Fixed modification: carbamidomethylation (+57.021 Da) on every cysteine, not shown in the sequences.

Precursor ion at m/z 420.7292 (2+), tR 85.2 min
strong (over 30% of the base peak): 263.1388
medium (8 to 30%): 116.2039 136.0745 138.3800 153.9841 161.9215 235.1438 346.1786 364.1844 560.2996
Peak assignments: no ion series assigned
Putative IDs: no reliable match
Observed mass: 839.444 Da

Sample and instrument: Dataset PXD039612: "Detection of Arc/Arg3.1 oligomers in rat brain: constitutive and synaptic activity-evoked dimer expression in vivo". Taxon: Rattus norvegicus. Digested with trypsin. The measurements used Orbitrap Exploris 480 as the mass spectrometer and HCD for fragmentation.